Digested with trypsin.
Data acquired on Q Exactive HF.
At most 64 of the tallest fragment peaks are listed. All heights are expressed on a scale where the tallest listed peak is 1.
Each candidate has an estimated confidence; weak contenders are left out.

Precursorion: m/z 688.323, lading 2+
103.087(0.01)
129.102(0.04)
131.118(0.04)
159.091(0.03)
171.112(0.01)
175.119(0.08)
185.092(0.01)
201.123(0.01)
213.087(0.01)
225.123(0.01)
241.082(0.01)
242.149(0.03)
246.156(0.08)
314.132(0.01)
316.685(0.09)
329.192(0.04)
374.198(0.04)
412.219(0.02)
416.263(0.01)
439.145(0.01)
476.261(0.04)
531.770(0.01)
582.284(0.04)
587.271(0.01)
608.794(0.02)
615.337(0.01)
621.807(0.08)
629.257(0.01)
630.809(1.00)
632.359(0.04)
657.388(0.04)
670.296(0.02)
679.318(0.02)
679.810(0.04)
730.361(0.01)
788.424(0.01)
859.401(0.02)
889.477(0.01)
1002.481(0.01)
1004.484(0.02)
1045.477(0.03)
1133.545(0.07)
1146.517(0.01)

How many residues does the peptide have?
The peptide is 11 residues long.

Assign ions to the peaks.
159.091 -> W immonium; 175.119 -> y1; 185.092 -> a2; 213.087 -> b2; 314.132 -> b3; 316.685 -> y5(2+); 329.192 -> y3; 374.198 -> y6(2+); 476.261 -> y4; 582.284 -> y9(2+); 615.337 -> y5-NH3; 621.807 -> y10-H2O(2+); 629.257 -> b5; 630.809 -> y10(2+); 632.359 -> y5; 679.318 -> p-H2O(2+); 679.810 -> p-NH3(2+); 730.361 -> y6-NH3; 859.401 -> y7-NH3; 1045.477 -> y8-NH3

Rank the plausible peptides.
DPTWEDRFPGR
Confidence in the match: 99%

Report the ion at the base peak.
It is y10(2+) at m/z 630.809: the last 10 residues (PTWEDRFPGR), charge 2+.

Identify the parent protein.
All-trans-retinol 13,14-reductase (RETSAT, Q6NUM9), residues 447 to 457.